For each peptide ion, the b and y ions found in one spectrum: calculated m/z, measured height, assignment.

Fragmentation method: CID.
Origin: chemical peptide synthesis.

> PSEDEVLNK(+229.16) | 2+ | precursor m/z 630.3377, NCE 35
314.135 / 5 [b3+]
351.739 / 3 [y4++]
376.276 / 45 [y1+]
416.260 / 7 [y5++]
429.162 / 27 [b4+]
473.774 / 13 [y6++]
490.319 / 63 [y2+]
538.295 / 5 [y7++]
558.204 / 27 [b5+]
581.811 / 5 [y8++]
603.403 / 100 [y3+]
657.273 / 20 [b6+]
702.471 / 23 [y4+]
770.357 / 25 [b7+]
831.514 / 15 [y5+]
884.400 / 15 [b8+]
946.541 / 9 [y6+]
1075.583 / 3 [y7+]
1162.615 / 2 [y8+]

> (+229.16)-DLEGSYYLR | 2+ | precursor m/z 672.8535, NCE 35
288.203 / 3 [y2+]
345.197 / 58 [b1+]
444.217 / 9 [y7++]
451.266 / 7 [y3+]
458.281 / 26 [b2+]
587.324 / 84 [b3+]
614.330 / 8 [y4+]
644.345 / 20 [b4+]
701.362 / 7 [y5+]
731.377 / 32 [b5+]
758.383 / 100 [y6+]
887.426 / 36 [y7+]
894.441 / 73 [b6+]
1000.510 / 70 [y8+]
1057.504 / 84 [b7+]
1170.588 / 51 [b8+]

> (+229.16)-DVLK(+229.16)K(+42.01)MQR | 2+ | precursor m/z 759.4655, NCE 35
345.197 / 12 [b1+]
434.218 / 2 [y3+]
444.266 / 6 [b2+]
457.807 / 2 [b4++]
481.294 / 2 [y5++]
537.836 / 4 [y6++]
542.860 / 5 [b5++]
557.350 / 3 [b3+]
587.371 / 100 [y7++]
604.324 / 8 [y4+]
608.380 / 11 [b6++]
672.410 / 18 [b7++]
914.608 / 5 [b4+]
961.581 / 7 [y5+]
1074.666 / 5 [y6+]
1084.713 / 3 [b5+]
1173.734 / 8 [y7+]
1215.754 / 2 [b6+]
1343.812 / 11 [b7+]

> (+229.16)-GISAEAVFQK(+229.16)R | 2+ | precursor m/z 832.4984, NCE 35
287.192 / 20 [b1+]
400.276 / 33 [b2+]
487.308 / 30 [b3+]
489.308 / 22 [y6++]
532.377 / 13 [y2+]
553.830 / 4 [y7++]
558.345 / 30 [b4+]
589.348 / 6 [y8++]
632.864 / 33 [y9++]
660.435 / 17 [y3+]
687.387 / 94 [b5+]
689.406 / 15 [y10++]
745.443 / 72 [b10++]
758.425 / 69 [b6+]
807.504 / 52 [y4+]
857.493 / 43 [b7+]
906.572 / 33 [y5+]
977.609 / 100 [y6+]
1004.561 / 19 [b8+]
1106.652 / 35 [y7+]
1132.620 / 15 [b9+]
1177.689 / 22 [y8+]
1264.721 / 72 [y9+]
1377.805 / 11 [y10+]
1489.878 / 39 [b10+]

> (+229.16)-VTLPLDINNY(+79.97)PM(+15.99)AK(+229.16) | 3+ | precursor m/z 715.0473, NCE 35
297.678 / 1 [y3++]
329.239 / 2 [b1+]
346.204 / 73 [y4++]
376.276 / 29 [y1+]
430.286 / 4 [b2+]
447.313 / 14 [y2+]
467.719 / 9 [y5++]
524.740 / 26 [y6++]
543.370 / 23 [b3+]
581.762 / 20 [y7++]
594.348 / 6 [y3+]
638.304 / 13 [y8++]
640.423 / 18 [b4+]
691.401 / 100 [y4+]
695.817 / 13 [y9++]
752.359 / 2 [y10++]
753.507 / 16 [b5+]
800.886 / 5 [y11++]
857.428 / 2 [y12++]
868.534 / 27 [b6+]
907.952 / 1 [y13++]
934.431 / 9 [y5+]
981.618 / 29 [b7+]
1048.474 / 5 [y6+]
1095.661 / 18 [b8+]
1162.516 / 2 [y7+]
1209.704 / 2 [b9+]
1452.734 / 17 [b10+]

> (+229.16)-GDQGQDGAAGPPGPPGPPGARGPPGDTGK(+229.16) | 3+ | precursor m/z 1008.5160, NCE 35
376.276 / 1 [y1+]
402.219 / 12 [b2+]
433.297 / 2 [y2+]
530.277 / 3 [b3+]
534.345 / 24 [y3+]
557.314 / 1 [y9++]
587.299 / 2 [b4+]
649.372 / 1 [y4+]
669.870 / 1 [y12++]
715.357 / 4 [b5+]
718.396 / 4 [y13++]
746.907 / 4 [y14++]
795.433 / 3 [y15++]
803.446 / 2 [y6+]
830.384 / 49 [b6+]
843.960 / 15 [y16++]
872.471 / 7 [y17++]
887.406 / 3 [b7+]
900.499 / 4 [y7+]
920.997 / 5 [y18++]
957.520 / 7 [y8+]
958.443 / 11 [b8+]
969.523 / 25 [y19++]
998.034 / 6 [y20++]
1029.480 / 11 [b9+]
1034.014 / 10 [b21++]
1062.525 / 2 [b22++]
1069.071 / 3 [y22++]
1086.501 / 17 [b10+]
1097.582 / 100 [y23++]
1111.051 / 1 [b23++]
1155.095 / 4 [y24++]
1183.554 / 2 [b11+]
1184.658 / 1 [y10+]
1188.088 / 1 [b25++]
1245.602 / 24 [b26++]
1247.635 / 4 [y26++]
1280.607 / 1 [b12+]
1296.125 / 1 [b27++]
1311.665 / 13 [y27++]
1324.636 / 1 [b28++]
1337.628 / 7 [b13+]
1338.733 / 4 [y12+]
1369.178 / 2 [y28++]
1434.681 / 18 [b14+]
1435.786 / 13 [y13+]
1492.807 / 1 [y14+]
1588.755 / 2 [b16+]
1589.860 / 3 [y15+]
1686.912 / 2 [y16+]
1743.934 / 1 [y17+]
1840.987 / 3 [y18+]

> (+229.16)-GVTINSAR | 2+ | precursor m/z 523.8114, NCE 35
175.119 / 46 [y1+]
246.156 / 9 [y2+]
287.192 / 33 [b1+]
331.185 / 3 [y6++]
333.188 / 7 [y3+]
380.719 / 2 [y7++]
386.260 / 52 [b2+]
447.231 / 27 [y4+]
487.308 / 66 [b3+]
560.315 / 27 [y5+]
600.392 / 100 [b4+]
661.363 / 67 [y6+]
714.435 / 84 [b5+]
760.431 / 29 [y7+]
801.467 / 83 [b6+]
872.504 / 97 [b7+]

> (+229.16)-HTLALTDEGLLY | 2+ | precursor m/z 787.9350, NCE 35
295.165 / 2 [y2+]
491.282 / 9 [b7++]
555.803 / 5 [b8++]
581.361 / 2 [b3+]
584.314 / 75 [b9++]
594.313 / 1 [y5+]
640.856 / 100 [b10++]
652.398 / 4 [b4+]
697.398 / 51 [b11++]
765.482 / 8 [b5+]
810.388 / 1 [y7+]
866.530 / 5 [b6+]
981.557 / 5 [b7+]
1110.599 / 3 [b8+]
1167.621 / 4 [b9+]
1280.705 / 7 [b10+]